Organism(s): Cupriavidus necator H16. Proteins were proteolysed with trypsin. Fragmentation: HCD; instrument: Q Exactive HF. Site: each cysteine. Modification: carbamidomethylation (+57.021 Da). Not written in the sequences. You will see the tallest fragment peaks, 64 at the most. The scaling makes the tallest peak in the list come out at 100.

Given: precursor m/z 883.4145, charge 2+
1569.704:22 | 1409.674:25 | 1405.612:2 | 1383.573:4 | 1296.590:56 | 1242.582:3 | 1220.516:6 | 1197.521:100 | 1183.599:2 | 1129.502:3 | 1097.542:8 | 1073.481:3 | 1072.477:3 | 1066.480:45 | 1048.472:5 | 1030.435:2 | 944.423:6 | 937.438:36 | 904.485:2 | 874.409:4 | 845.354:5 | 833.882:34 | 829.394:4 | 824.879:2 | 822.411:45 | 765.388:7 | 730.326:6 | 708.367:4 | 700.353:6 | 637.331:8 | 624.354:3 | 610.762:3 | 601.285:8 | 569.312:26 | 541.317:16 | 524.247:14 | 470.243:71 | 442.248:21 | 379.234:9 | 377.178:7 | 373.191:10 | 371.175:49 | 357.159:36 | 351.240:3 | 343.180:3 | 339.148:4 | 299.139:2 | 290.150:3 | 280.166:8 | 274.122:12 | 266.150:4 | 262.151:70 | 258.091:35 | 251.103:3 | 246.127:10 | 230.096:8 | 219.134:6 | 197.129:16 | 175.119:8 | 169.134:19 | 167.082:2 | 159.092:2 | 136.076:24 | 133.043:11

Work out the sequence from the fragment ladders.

The precursor appears at m/z 883.4145 with charge 2+; its neutral mass is 1764.814 Da.

y ladder (C-terminus first), start = water + proton (19.018):
y1 175.119: +156.101 = R
y2 262.151: +87.032 = S
y3 377.178: +115.027 = D
y4 524.247: +147.069 = F
y5 637.331: +113.084 = L/I
y6 708.367: +71.036 = A
y7 765.388: +57.021 = G
y8 822.411: +57.023 = G
y9 937.438: +115.027 = D
y10 1066.480: +129.042 = E
y11 1197.521: +131.041 = M
y12 1296.590: +99.069 = V
y13 1409.674: +113.084 = L/I
y14 1569.704: +160.030 = C(+57.02)
The gap from the last y ion to the whole peptide (MH+) is 196.12, which corresponds to a gap that may be P + V (this step gives no order)

In the b series, reading runs from the N-terminus and begins at a proton (1.007):
b2 197.129: +196.122 = a gap that may be P + V (this step gives no order)
b3 357.159: +160.030 = C(+57.02)
b4 470.243: +113.084 = L/I
b5 569.312: +99.069 = V
b6 700.353: +131.041 = M
b7 829.394: +129.041 = E
b8 944.423: +115.029 = D
b? 1129.502: +185.079 = a gap that may be A + N, or G + Q (this step gives no order)
b? 1242.582: +113.080 = L/I

Sequence with mass gaps: [196.122 Da]CLVMEDGGALFDSR. L stands for leucine or isoleucine, which have the same mass.

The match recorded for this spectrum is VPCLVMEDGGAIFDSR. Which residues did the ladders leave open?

VP accounts for the 196.122 gap (calc. 196.121).
Whole peptide: calculated 1764.817 Da, measured 1764.814.

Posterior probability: 99%
Fragment ions:
C(cam) immonium 133.043
a2 169.134
y1 175.119
b2 197.129
int(PC-CO) 230.096
int(CL-CO) 246.127
int(PC) 258.091
y2 262.151
int(CL) 274.122
b3-H2O 339.148
b3 357.159
int(PCL) 371.175
int(CLV) 373.191
y3 377.178
a4 442.248
b4 470.243
y4 524.247
a5 541.317
b5 569.312
int(PCLVM) 601.285
y5 637.331
b6 700.353
y6 708.367
int(PCLVME) 730.326
y7 765.388
y8 822.411
y15-H2O^2 824.879
b7 829.394
y15^2 833.882
parent-H2O^2 874.409
y9 937.438
b8 944.423
y10-H2O 1048.472
y10 1066.480
b11 1129.502
y11 1197.521
b12 1242.582
y12 1296.590
y13 1409.674
y14 1569.704